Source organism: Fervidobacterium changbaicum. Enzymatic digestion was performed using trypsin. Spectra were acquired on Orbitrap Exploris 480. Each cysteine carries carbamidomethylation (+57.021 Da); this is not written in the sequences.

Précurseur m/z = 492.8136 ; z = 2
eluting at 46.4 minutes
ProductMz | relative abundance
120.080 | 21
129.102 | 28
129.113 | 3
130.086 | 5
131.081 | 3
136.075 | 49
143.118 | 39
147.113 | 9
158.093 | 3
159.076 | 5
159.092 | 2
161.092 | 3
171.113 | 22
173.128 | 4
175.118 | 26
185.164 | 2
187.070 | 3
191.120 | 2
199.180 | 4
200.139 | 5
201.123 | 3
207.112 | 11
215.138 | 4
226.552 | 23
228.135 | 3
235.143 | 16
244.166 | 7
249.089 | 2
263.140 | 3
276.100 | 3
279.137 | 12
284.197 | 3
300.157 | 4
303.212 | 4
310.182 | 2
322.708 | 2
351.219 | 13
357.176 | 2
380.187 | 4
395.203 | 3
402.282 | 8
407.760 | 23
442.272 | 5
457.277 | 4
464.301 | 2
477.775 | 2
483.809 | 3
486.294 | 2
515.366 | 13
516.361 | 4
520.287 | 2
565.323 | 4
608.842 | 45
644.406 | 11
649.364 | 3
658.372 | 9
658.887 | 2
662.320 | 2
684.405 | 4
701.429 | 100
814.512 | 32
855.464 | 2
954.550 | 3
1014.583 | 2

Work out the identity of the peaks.
175.118 y1
303.212 y2
402.282 y3
515.366 y4
644.406 y5
322.708 y5^2
701.429 y6
351.219 y6^2
814.512 y7
407.760 y7^2
464.301 y8^2
171.113 b2
284.197 b3
158.093 y1-NH3
684.405 y6-NH3
143.118 a2
483.809 prec-H2O^2
159.076 internal GE-CO
187.070 internal GE
300.157 internal IGE
129.113 immonium R

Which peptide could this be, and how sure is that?
#1 GLIGEIVKR 0.99

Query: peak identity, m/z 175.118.
m/z 175.118: y1, the last residue (R), charge 1+.

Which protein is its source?
Nucleoside diphosphate kinase (ndk, A0ABX5QQT4), residues 16 to 24.

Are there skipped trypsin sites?
The sequence shows 1: after K8.